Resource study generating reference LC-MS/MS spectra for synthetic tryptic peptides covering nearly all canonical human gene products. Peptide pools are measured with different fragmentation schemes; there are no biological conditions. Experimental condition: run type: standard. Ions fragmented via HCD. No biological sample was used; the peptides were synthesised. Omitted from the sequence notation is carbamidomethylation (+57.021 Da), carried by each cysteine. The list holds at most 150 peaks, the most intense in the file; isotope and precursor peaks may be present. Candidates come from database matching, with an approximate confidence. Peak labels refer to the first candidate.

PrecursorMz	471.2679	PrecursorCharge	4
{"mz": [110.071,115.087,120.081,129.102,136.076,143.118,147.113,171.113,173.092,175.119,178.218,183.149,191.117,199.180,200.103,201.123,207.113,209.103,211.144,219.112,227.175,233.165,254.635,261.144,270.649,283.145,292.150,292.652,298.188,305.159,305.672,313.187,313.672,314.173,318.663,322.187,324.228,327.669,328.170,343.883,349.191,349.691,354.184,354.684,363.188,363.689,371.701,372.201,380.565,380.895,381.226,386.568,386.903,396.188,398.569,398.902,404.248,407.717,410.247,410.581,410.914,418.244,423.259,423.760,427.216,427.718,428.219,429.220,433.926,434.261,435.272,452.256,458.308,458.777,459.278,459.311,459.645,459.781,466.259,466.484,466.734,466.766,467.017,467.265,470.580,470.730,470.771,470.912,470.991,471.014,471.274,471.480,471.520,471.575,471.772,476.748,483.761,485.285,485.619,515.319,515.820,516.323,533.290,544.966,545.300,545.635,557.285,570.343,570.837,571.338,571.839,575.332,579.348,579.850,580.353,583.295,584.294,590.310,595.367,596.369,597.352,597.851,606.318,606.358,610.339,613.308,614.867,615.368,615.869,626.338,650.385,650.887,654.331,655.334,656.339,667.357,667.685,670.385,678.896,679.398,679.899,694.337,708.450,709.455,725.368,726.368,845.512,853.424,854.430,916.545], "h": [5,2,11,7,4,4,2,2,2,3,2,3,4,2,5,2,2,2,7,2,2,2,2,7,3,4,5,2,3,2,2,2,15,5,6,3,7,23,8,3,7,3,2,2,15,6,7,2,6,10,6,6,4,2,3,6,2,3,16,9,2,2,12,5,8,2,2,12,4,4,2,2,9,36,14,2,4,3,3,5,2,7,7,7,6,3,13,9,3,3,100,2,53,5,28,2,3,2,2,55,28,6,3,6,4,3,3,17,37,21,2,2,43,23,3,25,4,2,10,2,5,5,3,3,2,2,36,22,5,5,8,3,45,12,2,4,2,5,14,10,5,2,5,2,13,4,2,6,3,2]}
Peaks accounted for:
* 175.12 = y1 +R
* 458.31 = y4 +GIL
* 595.37 = y5 +H
* 298.19 = y5++
* 708.45 = y6 +L
* 845.51 = y7 +H
* 423.26 = y7++
* 916.55 = y8 +A
* 458.78 = y8++
* 515.32 = y9++ +L
* 343.88 = y9+++
* 579.35 = y10++ +Q
* 386.57 = y10+++
* 614.87 = y11++ +A
* 410.25 = y11+++
* 650.39 = y12++ +A
* 433.93 = y12+++
* 678.90 = y13++ +G
* 485.29 = y14+++ +P
* 575.33 = y17+++ +RGG
* 429.22 = b5
* 583.30 = b7 +PG
* 292.15 = b7++
* 654.33 = b8 +A
* 327.67 = b8++
* 725.37 = b9 +A
* 363.19 = b9++
* 853.42 = b10 +Q
* 427.22 = b10++
* 483.76 = b11++ +L
* 570.84 = y10-NH3++
* 606.36 = y11-NH3++
* 670.39 = y13-NH3++
* 354.18 = b4-H2O
* 254.64 = b6-H2O++
* 283.15 = b7-H2O++
* 318.66 = b8-H2O++
* 626.34 = a8
* 466.77 = precursor-H2O++++
* 143.12 = int. GI-CO
* 171.11 = int. GI
* 199.18 = int. IL-CO
* 200.10 = int. AQ
* 209.10 = int. AH
* 227.18 = int. IL
* 313.19 = int. AQL
* 322.19 = int. LAH
* 435.27 = int. LAHL
* 110.07 = Imm-H
* 292.65 = b7++ isotope
* 328.17 = b8++ isotope
* 363.69 = b9++ isotope
* 386.90 = y10+++ isotope
* 410.58 = y11+++ isotope
* 410.91 = y11+++ 2nd isotope
* 423.76 = y7++ isotope
* 427.72 = b10++ isotope
* 428.22 = b10++ 2nd isotope
* 434.26 = y12+++ isotope
* 459.28 = y8++ isotope
* 459.31 = y4 isotope
* 459.78 = y8++ 2nd isotope
* 467.02 = precursor-H2O++++ isotope
* 467.27 = precursor-H2O++++ 2nd isotope
* 485.62 = y14+++ isotope
* 515.82 = y9++ isotope
* 516.32 = y9++ 2nd isotope
* 571.34 = y10-NH3++ isotope
* 571.84 = y10-NH3++ 2nd isotope
* 579.85 = y10++ isotope
* 580.35 = y10++ 2nd isotope
* 584.29 = b7 isotope
* 596.37 = y5 isotope
* 615.37 = y11++ isotope
* 615.87 = y11++ 2nd isotope
* 650.89 = y12++ isotope
* 655.33 = b8 isotope
* 656.34 = b8 2nd isotope
* 679.40 = y13++ isotope
* 679.90 = y13++ 2nd isotope
* 709.46 = y6 isotope
* 726.37 = b9 isotope
* 854.43 = b10 isotope
Best hit: SARGGPGAAQLAHLHGILR (0.99)
Monoisotopic mass: 1881.0445 Da; Backbone bonds with an ion: 13 of 18; Order taken from the database: S1-A2, R3-G5, G16-L18